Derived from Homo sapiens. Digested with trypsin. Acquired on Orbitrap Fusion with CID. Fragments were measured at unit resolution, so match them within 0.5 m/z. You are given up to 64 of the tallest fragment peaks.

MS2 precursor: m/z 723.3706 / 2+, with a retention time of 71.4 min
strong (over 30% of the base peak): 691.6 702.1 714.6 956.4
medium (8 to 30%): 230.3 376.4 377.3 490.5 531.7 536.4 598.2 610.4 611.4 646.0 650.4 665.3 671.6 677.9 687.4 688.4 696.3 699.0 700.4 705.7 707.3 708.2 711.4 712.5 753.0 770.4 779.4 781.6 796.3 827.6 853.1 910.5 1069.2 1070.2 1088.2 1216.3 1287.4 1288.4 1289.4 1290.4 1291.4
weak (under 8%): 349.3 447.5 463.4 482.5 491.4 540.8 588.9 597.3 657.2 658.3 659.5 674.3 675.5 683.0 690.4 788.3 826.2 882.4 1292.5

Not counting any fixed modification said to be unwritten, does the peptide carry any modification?
Yep: a TMT 6/10/11-plex tag on the N-terminus, carbamidomethylation on C3, carbamidomethylation on C6 and a TMT 6/10/11-plex tag on K7.

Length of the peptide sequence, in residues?
Number of residues: 7.

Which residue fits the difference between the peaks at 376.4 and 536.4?
Gap 160.0: cysteine (C) with carbamidomethylation, residue mass 160.0.

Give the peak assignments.
  376.4 y1+ +K[TMT6plex]
  536.4 y2+ +C[Carbamidomethyl]
  665.3 y3+ +E
  796.3 y4+ +M
  956.4 y5+ +C[Carbamidomethyl]
  377.3 b1+ +[TMT6plex]-F
  490.5 b2+ +I
  650.4 b3+ +C[Carbamidomethyl]
  781.6 b4+ +M
  910.5 b5+ +E
  779.4 y4-NH3+
  349.3 a1+
  882.4 a5+
  714.6 precursor-H2O++
  491.4 b2+ 13C

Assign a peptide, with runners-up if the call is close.
[TMT6plex]-FIC[Carbamidomethyl]MEC[Carbamidomethyl]K[TMT6plex], almost certain

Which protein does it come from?
Histone-lysine N-methyltransferase NSD3 (NSD3, Q9BZ95), residues 740 to 746.